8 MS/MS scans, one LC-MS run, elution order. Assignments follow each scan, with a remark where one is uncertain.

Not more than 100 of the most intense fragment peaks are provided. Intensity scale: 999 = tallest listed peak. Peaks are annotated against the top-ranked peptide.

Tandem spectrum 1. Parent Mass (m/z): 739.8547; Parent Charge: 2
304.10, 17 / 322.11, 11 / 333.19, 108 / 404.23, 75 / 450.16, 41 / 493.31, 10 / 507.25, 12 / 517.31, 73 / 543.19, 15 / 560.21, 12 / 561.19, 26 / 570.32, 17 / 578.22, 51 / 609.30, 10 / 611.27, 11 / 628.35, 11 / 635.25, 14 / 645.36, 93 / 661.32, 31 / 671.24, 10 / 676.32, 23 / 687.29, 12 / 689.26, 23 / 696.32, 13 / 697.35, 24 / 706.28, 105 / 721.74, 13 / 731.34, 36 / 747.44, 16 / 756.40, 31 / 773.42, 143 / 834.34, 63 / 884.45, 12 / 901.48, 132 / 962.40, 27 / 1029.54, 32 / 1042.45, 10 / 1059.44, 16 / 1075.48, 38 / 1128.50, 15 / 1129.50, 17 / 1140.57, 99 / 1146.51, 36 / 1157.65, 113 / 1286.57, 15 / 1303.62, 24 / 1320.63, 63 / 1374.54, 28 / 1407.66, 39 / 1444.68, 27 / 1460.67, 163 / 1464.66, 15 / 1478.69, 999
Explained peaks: 333.19 y3 +SAR, 404.23 y4 +A, 517.31 y5 +L, 645.36 y6 +Q, 773.42 y7 +Q, 901.48 y8 +Q, 1029.54 y9 +Q, 1320.63 y11 +M[Dioxidation]Q, 1407.66 y12 +S, 322.11 b3 +ASM[Dioxidation], 450.16 b4 +Q, 578.22 b5 +Q, 706.28 b6 +Q, 834.34 b7 +Q, 962.40 b8 +Q, 1075.48 b9 +L, 1146.51 b10 +A, 628.35 y6-NH3, 756.40 y7-NH3, 884.45 y8-NH3, 1140.57 y10-NH3, 1303.62 y11-NH3, 304.10 b3-H2O, 560.21 b5-H2O, 561.19 b5-NH3, 689.26 b6-NH3, 1128.50 b10-H2O, 1129.50 b10-NH3, 1286.57 b12-H2O, 731.34 parent-NH3 2+, 1478.69 parent
Possible identities:
- ASM[Dioxidation]QQQQQLASAR: 90%
PTMs: dioxidation on M3; Calculated mass: 1477.6943 Da; Mass error: +0.3 ppm; Backbone bonds with an ion: 10 of 12; Organism: Homo sapiens; Measured neutral mass: 1477.695 Da

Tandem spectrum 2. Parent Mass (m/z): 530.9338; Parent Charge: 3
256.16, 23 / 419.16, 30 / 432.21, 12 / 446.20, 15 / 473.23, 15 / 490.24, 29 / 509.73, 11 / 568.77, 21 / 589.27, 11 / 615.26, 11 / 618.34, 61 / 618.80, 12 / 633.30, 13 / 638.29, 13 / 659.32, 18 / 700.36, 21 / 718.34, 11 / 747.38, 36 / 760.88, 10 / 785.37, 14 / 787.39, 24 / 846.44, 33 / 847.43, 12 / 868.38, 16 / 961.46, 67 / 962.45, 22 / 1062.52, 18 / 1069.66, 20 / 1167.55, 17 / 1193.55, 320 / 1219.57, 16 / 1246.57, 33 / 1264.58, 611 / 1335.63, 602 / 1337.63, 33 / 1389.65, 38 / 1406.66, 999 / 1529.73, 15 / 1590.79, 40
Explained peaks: 868.38 y6, 1337.63 y11, 633.30 y5-NH3, 1167.55 b10-H2O, 1590.79 parent
Possible identities:
- RPLPATSW[Dioxidation]EDMKK: 20%
- RPLPATSWEDM[Dioxidation]KK: 10%
- other: 70%
Same sequence; the site is what is uncertain.
Measured neutral mass: 1589.780 Da

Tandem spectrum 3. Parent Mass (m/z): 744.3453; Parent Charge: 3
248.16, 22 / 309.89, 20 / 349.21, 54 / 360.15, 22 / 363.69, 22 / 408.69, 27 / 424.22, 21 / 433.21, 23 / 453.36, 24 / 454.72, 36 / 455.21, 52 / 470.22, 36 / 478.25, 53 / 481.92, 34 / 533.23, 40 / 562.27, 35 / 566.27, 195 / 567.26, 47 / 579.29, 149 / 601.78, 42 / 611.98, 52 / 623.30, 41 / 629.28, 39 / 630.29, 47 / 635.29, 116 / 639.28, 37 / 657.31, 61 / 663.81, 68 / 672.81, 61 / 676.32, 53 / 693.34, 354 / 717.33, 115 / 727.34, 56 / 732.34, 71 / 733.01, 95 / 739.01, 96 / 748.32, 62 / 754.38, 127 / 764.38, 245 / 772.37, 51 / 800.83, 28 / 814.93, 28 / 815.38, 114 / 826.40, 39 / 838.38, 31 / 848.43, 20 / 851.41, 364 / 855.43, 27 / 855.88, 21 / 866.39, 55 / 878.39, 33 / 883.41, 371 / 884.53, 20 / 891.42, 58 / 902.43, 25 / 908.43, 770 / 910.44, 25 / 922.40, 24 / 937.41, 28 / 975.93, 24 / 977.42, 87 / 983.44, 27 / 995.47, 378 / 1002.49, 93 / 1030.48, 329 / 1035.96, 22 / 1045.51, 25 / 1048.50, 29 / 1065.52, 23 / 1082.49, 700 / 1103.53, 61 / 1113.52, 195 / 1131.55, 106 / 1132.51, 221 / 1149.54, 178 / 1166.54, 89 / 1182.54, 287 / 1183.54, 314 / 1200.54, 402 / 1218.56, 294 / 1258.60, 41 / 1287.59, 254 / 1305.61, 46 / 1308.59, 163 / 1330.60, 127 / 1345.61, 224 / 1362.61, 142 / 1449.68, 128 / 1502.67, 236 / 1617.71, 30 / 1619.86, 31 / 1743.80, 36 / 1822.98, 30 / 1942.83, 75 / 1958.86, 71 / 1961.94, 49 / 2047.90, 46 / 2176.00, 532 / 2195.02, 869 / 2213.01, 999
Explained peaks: 248.16 y2 +TK, 349.21 y3 +T, 478.25 y4 +E, 579.29 y5 +T, 693.34 y6 +N, 764.38 y7 +A, 851.41 y8 +S, 908.43 y9 +G, 454.72 y9 2+, 995.47 y10 +S, 1082.49 y11 +S, 1183.54 y12 +T, 1330.60 y13 +F, 815.38 y16 2+ +GLE, 1743.80 y17 +N, 772.37 b7, 1048.50 b9 +EF, 1149.54 b10 +T, 562.27 y5-NH3, 676.32 y6-NH3, 891.42 y9-NH3, 533.23 y11-NH3 2+, 1166.54 y12-NH3, 1942.83 y19-NH3, 1035.96 y20-NH3 2+, 470.22 b4-H2O, 754.38 b7-H2O, 883.41 b8-H2O, 1030.48 b9-H2O, 1131.55 b10-H2O, 1132.51 b10-NH3, 566.27 b10-H2O 2+, 1218.56 b11-H2O, 1305.61 b12-H2O, 1362.61 b13-H2O, 983.44 b19-H2O 2+
Possible identities:
- [Acetyl]-TKSENGLEFTSSGSANTETTK: 60%
- other: 40%
Measured neutral mass: 2230.014 Da

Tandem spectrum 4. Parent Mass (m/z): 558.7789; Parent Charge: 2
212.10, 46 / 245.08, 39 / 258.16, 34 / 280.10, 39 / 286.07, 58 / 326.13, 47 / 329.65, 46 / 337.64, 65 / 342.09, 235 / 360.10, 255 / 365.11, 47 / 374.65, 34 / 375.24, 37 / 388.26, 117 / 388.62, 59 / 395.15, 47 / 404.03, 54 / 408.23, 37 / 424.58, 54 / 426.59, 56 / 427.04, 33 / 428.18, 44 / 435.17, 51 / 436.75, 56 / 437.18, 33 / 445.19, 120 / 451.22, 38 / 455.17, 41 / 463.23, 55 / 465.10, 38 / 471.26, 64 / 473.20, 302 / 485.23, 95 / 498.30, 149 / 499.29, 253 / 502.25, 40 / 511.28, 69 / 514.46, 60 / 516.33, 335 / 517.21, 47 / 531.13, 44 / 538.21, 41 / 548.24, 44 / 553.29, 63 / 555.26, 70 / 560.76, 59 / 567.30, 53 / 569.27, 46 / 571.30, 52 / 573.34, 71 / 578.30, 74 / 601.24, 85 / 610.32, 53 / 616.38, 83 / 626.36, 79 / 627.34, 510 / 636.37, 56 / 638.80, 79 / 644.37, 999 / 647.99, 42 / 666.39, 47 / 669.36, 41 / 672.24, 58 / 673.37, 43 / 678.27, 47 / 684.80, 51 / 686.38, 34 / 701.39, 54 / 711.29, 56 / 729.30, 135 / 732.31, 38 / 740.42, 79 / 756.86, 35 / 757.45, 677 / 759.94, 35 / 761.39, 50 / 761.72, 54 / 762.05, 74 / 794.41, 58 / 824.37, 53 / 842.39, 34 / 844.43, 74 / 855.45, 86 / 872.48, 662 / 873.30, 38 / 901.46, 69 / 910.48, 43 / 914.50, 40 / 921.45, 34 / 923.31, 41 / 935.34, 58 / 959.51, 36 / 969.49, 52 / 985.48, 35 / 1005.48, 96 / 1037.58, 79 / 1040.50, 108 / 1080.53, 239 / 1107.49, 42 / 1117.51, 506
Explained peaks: 388.26 y3 +LQK, 644.37 y5 +QQ, 757.45 y6 +I, 872.48 y7 +D, 436.75 y7 2+, 959.51 y8 +S, 245.08 b2 +[Acetyl]-DS, 360.10 b3 +D, 473.20 b4 +I, 601.24 b5 +Q, 729.30 b6 +Q, 842.39 b7 +L, 498.30 y4-H2O, 499.29 y4-NH3, 627.34 y5-NH3, 740.42 y6-NH3, 855.45 y7-NH3, 471.26 y8-H2O 2+, 342.09 b3-H2O, 455.17 b4-H2O, 711.29 b6-H2O, 824.37 b7-H2O, 445.19 a4
Possible identities:
- [Acetyl]-DSDIQQLQK: 85%
- other: 15%
PTMs: acetylation on the N-terminus; Calculated mass: 1115.5459 Da; Mass error: -2.3 ppm; Backbone bonds with an ion: 7 of 8; Organism: Homo sapiens; Measured neutral mass: 1115.543 Da

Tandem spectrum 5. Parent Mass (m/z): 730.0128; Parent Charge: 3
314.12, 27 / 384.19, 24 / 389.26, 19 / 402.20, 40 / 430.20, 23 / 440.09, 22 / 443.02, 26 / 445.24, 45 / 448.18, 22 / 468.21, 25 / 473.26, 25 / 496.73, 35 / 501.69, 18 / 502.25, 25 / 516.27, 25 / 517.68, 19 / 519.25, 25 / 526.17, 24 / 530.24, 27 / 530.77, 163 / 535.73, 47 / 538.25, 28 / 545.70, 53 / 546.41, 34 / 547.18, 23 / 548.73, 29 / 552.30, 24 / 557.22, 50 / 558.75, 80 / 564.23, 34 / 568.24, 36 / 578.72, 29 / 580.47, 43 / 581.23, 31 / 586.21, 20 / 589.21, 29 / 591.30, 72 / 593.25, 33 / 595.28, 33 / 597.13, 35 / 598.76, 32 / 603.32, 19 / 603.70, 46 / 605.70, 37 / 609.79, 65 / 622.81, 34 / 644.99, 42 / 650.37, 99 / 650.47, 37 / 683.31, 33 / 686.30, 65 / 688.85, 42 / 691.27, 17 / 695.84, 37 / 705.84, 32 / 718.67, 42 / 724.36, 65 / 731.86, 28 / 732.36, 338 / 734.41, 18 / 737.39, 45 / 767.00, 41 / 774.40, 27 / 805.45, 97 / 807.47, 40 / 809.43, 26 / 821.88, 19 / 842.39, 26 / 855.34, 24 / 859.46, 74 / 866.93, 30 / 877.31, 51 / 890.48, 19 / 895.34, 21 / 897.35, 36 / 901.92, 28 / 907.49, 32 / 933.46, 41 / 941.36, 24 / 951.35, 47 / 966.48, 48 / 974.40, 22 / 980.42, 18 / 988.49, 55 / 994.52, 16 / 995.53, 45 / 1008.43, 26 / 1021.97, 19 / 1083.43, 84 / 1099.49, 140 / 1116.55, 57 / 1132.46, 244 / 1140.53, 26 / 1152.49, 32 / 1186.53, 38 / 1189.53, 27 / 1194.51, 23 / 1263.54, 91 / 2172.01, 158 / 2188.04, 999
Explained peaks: 737.39 y6, 907.49 y8 +VA, 994.52 y9 +S, 901.92 y16 2+, 895.34 b8, 448.18 b8 2+, 1008.43 b9 +I, 1194.51 b10 +W, 473.26 y4-NH3, 445.24 y8-H2O 2+, 731.86 y13-NH3 2+, 1021.97 y18-NH3 2+, 691.27 b6-H2O, 1263.54 b11-H2O
Possible identities:
- QEQAHDDAIWSVAW[Trp->Kynurenin]GTNKK: 25%
- other: 75%
Measured neutral mass: 2187.017 Da

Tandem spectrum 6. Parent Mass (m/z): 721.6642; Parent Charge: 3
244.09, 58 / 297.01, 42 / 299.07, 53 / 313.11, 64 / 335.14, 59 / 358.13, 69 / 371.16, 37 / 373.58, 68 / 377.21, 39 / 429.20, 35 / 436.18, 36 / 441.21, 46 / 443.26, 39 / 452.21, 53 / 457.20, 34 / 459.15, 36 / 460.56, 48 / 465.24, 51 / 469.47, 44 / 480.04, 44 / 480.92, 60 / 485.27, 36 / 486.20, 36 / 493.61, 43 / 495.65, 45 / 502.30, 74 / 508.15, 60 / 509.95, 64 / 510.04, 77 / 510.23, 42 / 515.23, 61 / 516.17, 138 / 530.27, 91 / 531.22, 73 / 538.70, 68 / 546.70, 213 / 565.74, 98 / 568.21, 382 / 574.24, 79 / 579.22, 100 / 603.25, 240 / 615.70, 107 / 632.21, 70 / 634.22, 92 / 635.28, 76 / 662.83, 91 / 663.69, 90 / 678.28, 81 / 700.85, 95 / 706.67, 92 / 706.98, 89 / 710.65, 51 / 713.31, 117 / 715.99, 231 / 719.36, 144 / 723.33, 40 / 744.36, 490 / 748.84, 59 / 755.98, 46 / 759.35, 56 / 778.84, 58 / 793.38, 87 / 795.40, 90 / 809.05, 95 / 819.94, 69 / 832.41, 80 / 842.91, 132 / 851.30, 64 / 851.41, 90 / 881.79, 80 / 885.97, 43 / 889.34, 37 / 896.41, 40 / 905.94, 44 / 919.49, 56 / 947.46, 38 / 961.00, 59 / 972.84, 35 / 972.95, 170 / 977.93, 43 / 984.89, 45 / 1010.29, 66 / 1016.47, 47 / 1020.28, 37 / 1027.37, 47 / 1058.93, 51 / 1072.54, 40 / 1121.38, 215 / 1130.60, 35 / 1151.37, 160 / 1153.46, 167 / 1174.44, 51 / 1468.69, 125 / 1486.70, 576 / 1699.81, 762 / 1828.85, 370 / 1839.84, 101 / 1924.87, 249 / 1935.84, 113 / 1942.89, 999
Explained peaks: nothing assigned
Possible identities: not identified
Measured neutral mass: 2161.971 Da

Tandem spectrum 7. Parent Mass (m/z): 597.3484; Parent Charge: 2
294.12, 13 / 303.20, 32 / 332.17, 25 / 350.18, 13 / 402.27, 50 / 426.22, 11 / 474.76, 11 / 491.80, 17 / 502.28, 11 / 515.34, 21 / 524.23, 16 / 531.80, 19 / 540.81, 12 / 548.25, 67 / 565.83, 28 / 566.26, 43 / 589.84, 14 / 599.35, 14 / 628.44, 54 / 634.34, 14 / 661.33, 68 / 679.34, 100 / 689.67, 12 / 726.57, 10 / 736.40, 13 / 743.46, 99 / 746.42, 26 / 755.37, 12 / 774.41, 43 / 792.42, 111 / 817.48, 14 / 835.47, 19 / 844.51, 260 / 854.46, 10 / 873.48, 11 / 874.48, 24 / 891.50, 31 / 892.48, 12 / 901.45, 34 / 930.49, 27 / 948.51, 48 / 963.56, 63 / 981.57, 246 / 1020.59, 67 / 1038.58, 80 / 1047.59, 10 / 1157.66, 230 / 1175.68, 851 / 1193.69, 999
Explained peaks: 303.20 y3 +GVK, 402.27 y4 +V, 628.44 y6 +IL, 743.46 y7 +D, 844.51 y8 +T, 981.57 y9 +H, 1038.58 y10 +G, 350.18 b3 +[Acetyl]-LGH, 566.26 b5 +TD, 679.34 b6 +I, 792.42 b7 +L, 891.50 b8 +V, 948.51 b9 +G, 474.76 b9 2+, 1047.59 b10 +V, 963.56 y9-H2O, 1020.59 y10-H2O, 332.17 b3-H2O, 548.25 b5-H2O, 661.33 b6-H2O, 774.41 b7-H2O, 873.48 b8-H2O, 930.49 b9-H2O, 1193.69 parent
Possible identities:
- [Acetyl]-LGHTDILVGVK: 80%
- other: 20%
Measured neutral mass: 1192.682 Da

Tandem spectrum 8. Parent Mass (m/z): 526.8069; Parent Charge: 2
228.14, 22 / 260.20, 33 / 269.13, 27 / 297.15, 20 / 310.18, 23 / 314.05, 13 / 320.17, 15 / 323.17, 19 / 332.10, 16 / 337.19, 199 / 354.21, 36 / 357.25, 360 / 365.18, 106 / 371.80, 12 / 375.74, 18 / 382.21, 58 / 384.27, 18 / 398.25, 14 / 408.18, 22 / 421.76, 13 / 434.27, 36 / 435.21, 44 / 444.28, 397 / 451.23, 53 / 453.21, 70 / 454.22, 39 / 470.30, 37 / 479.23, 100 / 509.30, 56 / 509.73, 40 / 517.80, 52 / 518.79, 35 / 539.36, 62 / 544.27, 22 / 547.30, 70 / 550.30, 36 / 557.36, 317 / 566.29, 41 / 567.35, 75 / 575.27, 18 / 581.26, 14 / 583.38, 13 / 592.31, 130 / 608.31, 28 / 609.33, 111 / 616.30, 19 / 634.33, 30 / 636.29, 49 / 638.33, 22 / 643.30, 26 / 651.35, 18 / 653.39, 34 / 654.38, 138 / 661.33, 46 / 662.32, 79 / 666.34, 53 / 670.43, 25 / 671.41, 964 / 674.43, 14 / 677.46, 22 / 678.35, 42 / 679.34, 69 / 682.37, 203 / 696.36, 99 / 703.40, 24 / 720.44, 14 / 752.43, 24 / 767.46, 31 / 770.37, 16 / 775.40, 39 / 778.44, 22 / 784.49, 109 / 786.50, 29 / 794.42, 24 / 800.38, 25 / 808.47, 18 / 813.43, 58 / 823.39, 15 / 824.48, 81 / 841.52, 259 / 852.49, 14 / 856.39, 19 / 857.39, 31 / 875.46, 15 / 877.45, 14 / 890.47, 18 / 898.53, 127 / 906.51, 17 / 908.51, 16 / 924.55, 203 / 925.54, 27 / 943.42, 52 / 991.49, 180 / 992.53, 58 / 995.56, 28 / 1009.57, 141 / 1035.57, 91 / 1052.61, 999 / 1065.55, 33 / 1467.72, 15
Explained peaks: 260.20 y2 +LK, 357.25 y3 +P, 444.28 y4 +S, 557.36 y5 +L, 671.41 y6 +N, 784.49 y7 +L, 841.52 y8 +G, 898.53 y9 +G, 269.13 b3 +[Delta:H(2)C(2)]-QGG, 382.21 b4 +L, 609.33 b6 +NL, 696.36 b7 +S, 906.51 b9 +PL, 539.36 y5-H2O, 653.39 y6-H2O, 654.38 y6-NH3, 767.46 y7-NH3, 824.48 y8-NH3, 365.18 b4-NH3, 479.23 b5-NH3, 592.31 b6-NH3, 678.35 b7-H2O, 679.34 b7-NH3, 775.40 b8-H2O, 354.21 a4, 517.80 parent-H2O 2+, 1052.61 parent
Possible identities:
- [Delta:H(2)C(2)]-QGGLNLSPLK: 80%
- other: 20%
Measured neutral mass: 1051.599 Da

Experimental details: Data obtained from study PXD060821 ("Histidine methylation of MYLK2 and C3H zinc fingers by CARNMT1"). The study's record names Caenorhabditis elegans and Homo sapiens. Sample details: strain: Flp-In T-REx 293 (HEK293-derived). Proteins were cut into peptides with trypsin. Spectra were acquired on timsTOF Pro.